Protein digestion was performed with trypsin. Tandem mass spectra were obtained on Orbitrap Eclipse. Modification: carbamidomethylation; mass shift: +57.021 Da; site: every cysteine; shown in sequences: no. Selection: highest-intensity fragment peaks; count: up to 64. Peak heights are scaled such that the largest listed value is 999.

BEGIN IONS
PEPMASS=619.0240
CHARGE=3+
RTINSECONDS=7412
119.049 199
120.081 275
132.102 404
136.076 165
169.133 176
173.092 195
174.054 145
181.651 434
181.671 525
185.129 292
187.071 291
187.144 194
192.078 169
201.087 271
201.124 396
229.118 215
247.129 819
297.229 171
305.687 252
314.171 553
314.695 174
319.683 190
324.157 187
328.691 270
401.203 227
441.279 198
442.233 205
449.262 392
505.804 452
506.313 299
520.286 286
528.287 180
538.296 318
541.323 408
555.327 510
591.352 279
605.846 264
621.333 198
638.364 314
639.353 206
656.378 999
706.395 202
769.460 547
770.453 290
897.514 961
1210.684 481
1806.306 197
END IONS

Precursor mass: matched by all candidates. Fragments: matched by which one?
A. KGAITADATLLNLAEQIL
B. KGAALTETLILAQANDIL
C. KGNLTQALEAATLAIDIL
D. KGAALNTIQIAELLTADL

Final answer: D, KGAALNTIQIAELLTADL.

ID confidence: 99%
Identified fragments: [(132.102, "y1"), (247.129, "y2"), (441.279, "b5"), (555.327, "b6"), (656.378, "b7"), (328.691, "b7²⁺"), (769.460, "b8"), (897.514, "b9"), (449.262, "b9²⁺"), (505.804, "b10²⁺"), (541.323, "b11²⁺"), (1210.684, "b12"), (605.846, "b12²⁺"), (229.118, "y2-H2O"), (401.203, "y4-H2O"), (120.081, "b3-H2O²⁺"), (538.296, "b6-NH3"), (638.364, "b7-H2O"), (639.353, "b7-NH3"), (319.683, "b7-H2O²⁺"), (173.092, "internal TA"), (185.129, "internal AL"), (187.071, "internal AD"), (201.087, "internal AE"), (314.171, "internal IAE"), (442.233, "internal QIAE")]